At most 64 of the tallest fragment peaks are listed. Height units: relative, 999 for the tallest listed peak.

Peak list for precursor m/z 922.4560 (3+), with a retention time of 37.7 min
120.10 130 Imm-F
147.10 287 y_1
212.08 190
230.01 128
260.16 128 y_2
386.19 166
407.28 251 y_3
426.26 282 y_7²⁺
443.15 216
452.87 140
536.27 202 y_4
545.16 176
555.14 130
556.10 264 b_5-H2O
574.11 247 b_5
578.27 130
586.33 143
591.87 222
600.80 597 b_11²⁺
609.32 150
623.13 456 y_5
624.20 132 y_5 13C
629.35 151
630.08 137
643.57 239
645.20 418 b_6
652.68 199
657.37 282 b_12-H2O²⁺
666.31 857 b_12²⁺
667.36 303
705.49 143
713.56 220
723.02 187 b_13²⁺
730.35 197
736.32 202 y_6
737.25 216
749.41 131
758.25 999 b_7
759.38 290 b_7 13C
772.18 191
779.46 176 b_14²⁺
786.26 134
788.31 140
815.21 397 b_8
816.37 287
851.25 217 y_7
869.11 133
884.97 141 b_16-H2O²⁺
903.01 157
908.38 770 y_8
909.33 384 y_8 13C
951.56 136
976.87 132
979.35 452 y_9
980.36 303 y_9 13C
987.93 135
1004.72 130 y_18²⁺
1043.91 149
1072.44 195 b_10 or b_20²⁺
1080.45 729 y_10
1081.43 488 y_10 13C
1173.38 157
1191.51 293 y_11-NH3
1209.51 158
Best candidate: DRSQSALGPC(cam)QMLLQTAGDISEFIK
Confidence: firm, 99%
Not ruled out: nothing close
Calculated monoisotopic mass: 2764.3524 Da | Matched intensity: 66% | Protein match: Integrator complex subunit 4 (IntS4, Q9W3E1) | Taxon: Drosophila melanogaster | Order not fixed by the main ion series: D1-S5, P9-Q11

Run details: Species in the dataset: Drosophila melanogaster and Homo sapiens. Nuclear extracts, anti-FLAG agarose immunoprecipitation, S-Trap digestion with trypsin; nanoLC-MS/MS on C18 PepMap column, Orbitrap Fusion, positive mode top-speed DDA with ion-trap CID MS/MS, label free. The sample: strain: S2. Protein cleavage by trypsin. Acquisition was done on Orbitrap Fusion. The fragment scans are low resolution (about ±0.5 m/z).